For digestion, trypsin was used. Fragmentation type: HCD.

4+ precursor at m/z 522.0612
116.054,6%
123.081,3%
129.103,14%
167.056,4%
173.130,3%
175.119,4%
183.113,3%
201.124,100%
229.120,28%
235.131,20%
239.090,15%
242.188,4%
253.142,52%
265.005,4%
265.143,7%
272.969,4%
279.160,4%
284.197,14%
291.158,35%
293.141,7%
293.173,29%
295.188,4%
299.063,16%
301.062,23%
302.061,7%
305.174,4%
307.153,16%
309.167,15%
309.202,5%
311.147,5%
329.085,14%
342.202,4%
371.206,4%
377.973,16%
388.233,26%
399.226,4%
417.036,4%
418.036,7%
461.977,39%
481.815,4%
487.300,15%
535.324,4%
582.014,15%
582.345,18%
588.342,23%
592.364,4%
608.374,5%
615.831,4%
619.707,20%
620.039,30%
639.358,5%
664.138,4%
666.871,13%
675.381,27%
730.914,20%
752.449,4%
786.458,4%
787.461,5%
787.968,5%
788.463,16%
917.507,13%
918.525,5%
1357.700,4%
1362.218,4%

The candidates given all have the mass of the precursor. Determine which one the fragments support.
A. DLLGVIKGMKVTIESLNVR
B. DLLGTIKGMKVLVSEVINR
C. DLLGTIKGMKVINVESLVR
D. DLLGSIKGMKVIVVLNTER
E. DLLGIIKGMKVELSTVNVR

DLLGIIKGMKVELSTVNVR, listed as E. Matched b and y fragment ions: 8 for A, 6 for B, 6 for C, 6 for D and 16 for E.

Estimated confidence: secure, 99%
Fragment matches: 175.12: y1; 388.23: y3; 487.30: y4; 588.34: y5; 675.38: y6; 788.46: y7; 917.51: y8; 666.87: y12++; 730.91: y13++; 787.46: y14++; 582.01: y16+++; 619.71: y17+++; 229.12: b2; 342.20: b3; 399.23: b4; 535.32: b10++; 371.21: y3-NH3; 201.12: a2; 242.19: internal IK; 284.20: internal LLG; 582.35: y16+++ isotope; 620.04: y17+++ isotope; 787.97: y14++ isotope